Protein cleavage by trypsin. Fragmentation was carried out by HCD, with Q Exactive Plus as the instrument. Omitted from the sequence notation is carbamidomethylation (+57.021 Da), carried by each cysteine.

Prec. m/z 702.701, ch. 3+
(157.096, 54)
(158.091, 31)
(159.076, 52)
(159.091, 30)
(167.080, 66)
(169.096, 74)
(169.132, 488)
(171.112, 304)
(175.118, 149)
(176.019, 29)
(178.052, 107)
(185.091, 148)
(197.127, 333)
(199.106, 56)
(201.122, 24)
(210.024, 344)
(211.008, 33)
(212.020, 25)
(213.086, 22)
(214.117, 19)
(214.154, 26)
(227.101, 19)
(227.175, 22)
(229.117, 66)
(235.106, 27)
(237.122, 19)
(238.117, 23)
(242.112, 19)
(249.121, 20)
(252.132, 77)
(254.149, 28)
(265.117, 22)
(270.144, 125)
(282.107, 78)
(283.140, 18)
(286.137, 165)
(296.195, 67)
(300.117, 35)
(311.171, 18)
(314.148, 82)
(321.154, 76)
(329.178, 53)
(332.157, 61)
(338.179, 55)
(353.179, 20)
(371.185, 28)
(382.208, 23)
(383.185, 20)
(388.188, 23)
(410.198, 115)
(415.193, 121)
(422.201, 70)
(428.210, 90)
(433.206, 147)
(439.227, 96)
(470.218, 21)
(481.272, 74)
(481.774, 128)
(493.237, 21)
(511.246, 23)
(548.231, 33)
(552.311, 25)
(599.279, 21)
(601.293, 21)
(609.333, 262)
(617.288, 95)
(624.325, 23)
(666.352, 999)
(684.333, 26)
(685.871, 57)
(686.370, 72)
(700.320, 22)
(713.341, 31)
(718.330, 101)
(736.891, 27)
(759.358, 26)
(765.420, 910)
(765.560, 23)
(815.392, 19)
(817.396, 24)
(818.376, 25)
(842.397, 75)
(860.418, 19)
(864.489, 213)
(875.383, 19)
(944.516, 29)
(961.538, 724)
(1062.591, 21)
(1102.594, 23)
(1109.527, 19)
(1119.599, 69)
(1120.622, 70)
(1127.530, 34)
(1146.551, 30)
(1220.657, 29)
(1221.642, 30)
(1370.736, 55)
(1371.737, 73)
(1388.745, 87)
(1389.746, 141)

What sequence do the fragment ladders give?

The precursor at m/z 702.701 with charge 3+ has a neutral mass of 2105.081 Da.

Starting from water plus a proton (19.018), the y series reads from the C-terminus:
y1 175.118: +156.100 = R
y2 338.179: +163.061 = Y
y3 439.227: +101.048 = T
y4 552.311: +113.084 = L/I
y5 609.333: +57.022 = G
y6 666.352: +57.019 = G
y7 765.420: +99.068 = V
y8 864.489: +99.069 = V
y9 961.538: +97.049 = P
y10 1062.591: +101.053 = T
y11 1119.599: +57.008 = G
y12 1220.657: +101.058 = T
y14 1388.745: +168.088 = a gap (could be A + P, in either order)
Delta (MH+ - last y): 717.34 = an unassigned stretch

b series, N-terminal end first, starting from the mass of a proton (1.007):
b2 171.112: +170.105 = a gap (could be A + V, or G + L/I, in either order)
b3 286.137: +115.025 = D
b4 383.185: +97.048 = P
b5 470.218: +87.033 = S
b6 617.288: +147.070 = F
b7 718.330: +101.042 = T
b8 815.392: +97.062 = P

Between the cleavages of b 815.392 and y 1220.657, by the precursor mass: 71.05 = A

These singly charged ions give only part of the sequence: (170.105 Da)DPSFTPATGTPVVGGLTYR. Any L could be I.

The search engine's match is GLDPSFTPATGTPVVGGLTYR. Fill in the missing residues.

170.105 = GL (calculated 170.106)
The whole peptide comes to 2105.079 Da, against 2105.081 measured.

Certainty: 99%
Ion assignments: 175.118 = y1, 338.179 = y2, 439.227 = y3, 552.311 = y4, 609.333 = y5, 666.352 = y6, 765.420 = y7, 864.489 = y8, 961.538 = y9, 481.272 = y9^2, 1062.591 = y10, 1119.599 = y11, 1220.657 = y12, 1388.745 = y14, 171.112 = b2, 286.137 = b3, 383.185 = b4, 470.218 = b5, 617.288 = b6, 718.330 = b7, 815.392 = b8, 158.091 = y1-17, 321.154 = y2-17, 422.201 = y3-17, 944.516 = y9-17, 1370.736 = y14-18, 685.871 = y14-18^2, 736.891 = y15-17^2, 599.279 = b6-18, 700.320 = b7-18, 1127.530 = b12-18, 157.096 = int VG, 159.076 = int TG, 167.080 = int PS-18, 169.096 = int PA, 169.132 = int PV-28, 185.091 = int PS, 197.127 = int PV, 199.106 = int TP, 201.122 = int LD-28, 213.086 = int DP, 214.117 = int VGG, 229.117 = int LD, 235.106 = int SF, 237.122 = int TY-28, 249.121 = int FT, 252.132 = int TPA-18, 265.117 = int TY, 270.144 = int TPA, 282.107 = int DPS-18, 296.195 = int PVV, 300.117 = int DPS, 314.148 = int PSF-18, 329.178 = int GGLT, 332.157 = int PSF, 428.210 = int PATGT, 433.206 = int PSFT, 601.293 = int PSFTPA, 686.370 = y14-18^2+i, 1371.737 = y14-18+i, 1389.746 = y14+i